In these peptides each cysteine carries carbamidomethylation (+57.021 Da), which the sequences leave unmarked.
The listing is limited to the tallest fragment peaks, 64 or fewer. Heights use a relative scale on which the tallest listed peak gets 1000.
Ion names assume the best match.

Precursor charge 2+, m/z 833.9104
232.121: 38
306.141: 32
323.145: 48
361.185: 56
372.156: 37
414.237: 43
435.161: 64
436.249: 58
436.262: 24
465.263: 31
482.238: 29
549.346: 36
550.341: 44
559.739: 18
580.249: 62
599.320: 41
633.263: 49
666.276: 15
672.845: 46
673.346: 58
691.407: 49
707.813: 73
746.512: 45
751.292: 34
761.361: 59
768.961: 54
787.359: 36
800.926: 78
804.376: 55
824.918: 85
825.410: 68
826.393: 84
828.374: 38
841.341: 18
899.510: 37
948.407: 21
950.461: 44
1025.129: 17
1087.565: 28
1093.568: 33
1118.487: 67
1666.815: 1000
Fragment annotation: 436.262 = y4+, 549.346 = y5+ +I, 691.407 = y7+ +AA, 899.510 = y9+ +AH, 1087.565 = y11+ +GM, 672.845 = y13++ +EQ, 323.145 = b3+ +AHN, 580.249 = b5+ +EQ, 1118.487 = b11+, 559.739 = b11++, 435.161 = b4-NH3+, 751.292 = b7-NH3+, 824.918 = p-H2O++, 825.410 = p-NH3++, 1666.815 = p+, 673.346 = y13++ 13C
Peptide candidates: {"AHNEQGMAHAAIAFAK": "90%"}
PTMs: none
Elemental formula: C72H111N23O21S
Mass error: +1.0 ppm
Backbone bonds with an ion: 6 of 15
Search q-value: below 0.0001
From protein: Myo-inositol catabolism protein IolD (iolD, A0A0H3C735)
Organism: Caulobacter vibrioides
Precursor neutral mass: 1665.806 Da

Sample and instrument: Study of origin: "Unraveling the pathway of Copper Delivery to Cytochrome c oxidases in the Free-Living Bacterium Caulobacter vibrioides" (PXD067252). The sample was sourced from Caulobacter vibrioides NA1000. Experimental condition: strain: NA1000; material: whole cells. The protein sample was treated with trypsin for digestion. Measured on timsTOF Pro.